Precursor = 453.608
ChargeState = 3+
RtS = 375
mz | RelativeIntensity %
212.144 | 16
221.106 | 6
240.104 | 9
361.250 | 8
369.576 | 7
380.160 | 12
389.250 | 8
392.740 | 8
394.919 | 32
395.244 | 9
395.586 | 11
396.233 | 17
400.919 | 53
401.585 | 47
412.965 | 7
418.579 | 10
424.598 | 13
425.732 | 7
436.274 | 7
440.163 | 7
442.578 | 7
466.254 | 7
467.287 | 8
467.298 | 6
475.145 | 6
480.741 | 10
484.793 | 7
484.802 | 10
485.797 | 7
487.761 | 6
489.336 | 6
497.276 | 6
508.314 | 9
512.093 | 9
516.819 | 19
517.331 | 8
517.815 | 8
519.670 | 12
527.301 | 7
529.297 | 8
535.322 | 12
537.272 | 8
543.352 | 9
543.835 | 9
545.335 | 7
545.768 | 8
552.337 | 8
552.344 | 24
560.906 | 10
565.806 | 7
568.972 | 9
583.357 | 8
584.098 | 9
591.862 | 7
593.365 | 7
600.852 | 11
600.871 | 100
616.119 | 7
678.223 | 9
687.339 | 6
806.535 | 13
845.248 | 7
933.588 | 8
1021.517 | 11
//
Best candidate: SAPAVQTKSKKTL (prob. 99%)
Molecular formula: C59H107N17O19
Calculated mass: 1357.7929 Da
Backbone bonds with an ion: 7 of 12
Source protein: Trifunctional enzyme subunit beta, mitochondrial (Hadhb, Q99JY0)
Species: Mus musculus
Precursor neutral mass: 1357.802 Da
Order not fixed by the main ion series: Q6-S9, K11-L13
Fragment matches:
- y3+, 361.25
- y11+++, 400.92
- y12+++, 424.60
- y8++, 467.29
- y4+, 489.34
- internal-PAVQT, 497.28
- y9-NH3++, 508.31
- y9++, 516.82
- b6-NH3+, 537.27
- y10-NH3++, 543.84
- y10++, 552.34
- y11-H2O++, 591.86
- y11++, 600.87
- y8+, 933.59

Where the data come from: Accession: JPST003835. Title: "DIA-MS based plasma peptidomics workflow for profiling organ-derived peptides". Organism(s): Mus musculus. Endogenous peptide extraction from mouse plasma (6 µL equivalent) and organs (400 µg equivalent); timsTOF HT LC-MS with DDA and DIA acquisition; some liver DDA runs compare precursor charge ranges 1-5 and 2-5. Sample conditions: material: liver; extract: endogenous peptide extract. The spectra come from peptides that were not subjected to protease digestion. Instrument: timsTOF HT.